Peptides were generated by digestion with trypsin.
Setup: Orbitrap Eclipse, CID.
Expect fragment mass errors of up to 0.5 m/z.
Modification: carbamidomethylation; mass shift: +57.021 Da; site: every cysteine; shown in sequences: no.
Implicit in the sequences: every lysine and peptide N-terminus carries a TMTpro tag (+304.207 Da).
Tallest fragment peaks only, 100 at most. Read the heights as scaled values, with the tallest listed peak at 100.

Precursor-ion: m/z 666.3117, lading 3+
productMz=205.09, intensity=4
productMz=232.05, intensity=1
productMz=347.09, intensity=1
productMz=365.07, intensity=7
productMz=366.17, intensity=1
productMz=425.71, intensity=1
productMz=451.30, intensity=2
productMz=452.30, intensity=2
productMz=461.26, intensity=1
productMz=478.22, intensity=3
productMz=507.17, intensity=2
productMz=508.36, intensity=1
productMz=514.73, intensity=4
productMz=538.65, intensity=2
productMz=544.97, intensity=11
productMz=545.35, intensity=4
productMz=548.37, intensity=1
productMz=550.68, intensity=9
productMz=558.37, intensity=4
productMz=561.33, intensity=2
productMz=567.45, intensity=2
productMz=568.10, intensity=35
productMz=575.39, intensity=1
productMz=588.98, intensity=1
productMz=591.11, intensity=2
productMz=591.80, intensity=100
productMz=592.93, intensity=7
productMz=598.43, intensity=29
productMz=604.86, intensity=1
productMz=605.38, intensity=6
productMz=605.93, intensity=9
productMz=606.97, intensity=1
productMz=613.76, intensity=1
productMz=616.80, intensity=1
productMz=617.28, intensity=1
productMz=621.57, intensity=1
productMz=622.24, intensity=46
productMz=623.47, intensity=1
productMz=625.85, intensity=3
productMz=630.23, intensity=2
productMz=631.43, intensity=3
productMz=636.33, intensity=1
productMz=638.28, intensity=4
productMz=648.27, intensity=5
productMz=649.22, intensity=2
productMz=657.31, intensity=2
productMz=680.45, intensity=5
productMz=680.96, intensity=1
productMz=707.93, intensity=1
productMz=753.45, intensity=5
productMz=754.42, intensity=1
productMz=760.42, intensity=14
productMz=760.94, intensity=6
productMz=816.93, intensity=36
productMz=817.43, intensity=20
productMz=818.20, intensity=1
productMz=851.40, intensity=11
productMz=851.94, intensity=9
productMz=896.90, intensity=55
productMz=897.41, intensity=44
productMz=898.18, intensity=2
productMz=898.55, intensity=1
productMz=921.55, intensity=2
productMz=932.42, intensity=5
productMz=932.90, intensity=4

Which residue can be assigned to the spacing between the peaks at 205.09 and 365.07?
The difference is 159.98, which corresponds to cysteine (C) with carbamidomethylation, residue mass 160.03.

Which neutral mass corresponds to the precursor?
Using (m/z − 1.00728) × 3, the mass is 1995.913 Da.

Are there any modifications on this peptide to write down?
No.

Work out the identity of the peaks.
y2 205.09; y3 365.07; y3 13C 366.17; y4 478.22; b8²⁺ 558.37; b4 753.45; b4 13C 754.42; b11²⁺ 760.42; b12²⁺ 816.93; b13²⁺ 896.90; b14²⁺ 932.42

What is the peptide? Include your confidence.
VYADPAGHPFCLCAD [confident]